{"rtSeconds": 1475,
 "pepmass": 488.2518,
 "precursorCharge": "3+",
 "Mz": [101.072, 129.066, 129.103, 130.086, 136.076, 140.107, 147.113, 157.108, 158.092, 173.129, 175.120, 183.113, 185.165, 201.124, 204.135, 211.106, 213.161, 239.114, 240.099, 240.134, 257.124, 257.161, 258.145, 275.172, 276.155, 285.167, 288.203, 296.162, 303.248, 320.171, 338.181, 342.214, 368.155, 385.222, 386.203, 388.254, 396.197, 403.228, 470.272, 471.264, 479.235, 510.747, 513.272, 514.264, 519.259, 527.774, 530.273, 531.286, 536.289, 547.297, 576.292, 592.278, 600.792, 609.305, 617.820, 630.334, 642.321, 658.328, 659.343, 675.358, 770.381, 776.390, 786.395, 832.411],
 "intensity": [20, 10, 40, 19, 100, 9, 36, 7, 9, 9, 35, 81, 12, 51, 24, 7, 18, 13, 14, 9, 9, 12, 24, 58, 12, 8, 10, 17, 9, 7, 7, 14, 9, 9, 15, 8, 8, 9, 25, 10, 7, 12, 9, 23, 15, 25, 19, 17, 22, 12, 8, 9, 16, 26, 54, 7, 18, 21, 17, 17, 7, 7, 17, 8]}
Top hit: EVYRQQQQQQK
ID confidence: firm, 99%
PTMs: none | Molecular formula: C61H99N21O21 | Monoisotopic mass: 1461.7324 Da | Mass error: +0.8 ppm | Share of listed intensity explained: 60% | Bond coverage: 7 of 10 | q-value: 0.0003 | Species: Homo sapiens | Order taken from the database: E1-V2, R4-Q6
Fragment ions:
101.072  imm. Q
129.103  y1-H2O
130.086  y1-NH3
136.076  imm. Y
147.113  y1
201.124  a2
211.106  b2-H2O
257.124  internal QQ
257.161  y2-H2O
258.145  y2-NH3
275.172  y2
285.167  internal RQ
320.171  internal YR
385.222  y3-H2O
386.203  y3-NH3
403.228  y3
514.264  y4-NH3
527.774  y8-NH3²⁺
530.273  b4-H2O
531.286  y4
536.289  y8²⁺
547.297  internal VYRQ
576.292  internal YRQQ
609.305  y9-NH3²⁺
617.820  y9²⁺
642.321  y5-NH3
658.328  b5-H2O
659.343  y5
770.381  y6-NH3
786.395  b6-H2O

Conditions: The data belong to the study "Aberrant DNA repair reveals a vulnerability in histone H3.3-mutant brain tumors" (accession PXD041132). Sample origin: Homo sapiens. Experimental condition: strain: U2OS; material: cells (histone gel bands from total extract). Digest: trypsin. Which instrument and fragmentation? Q Exactive HF and HCD.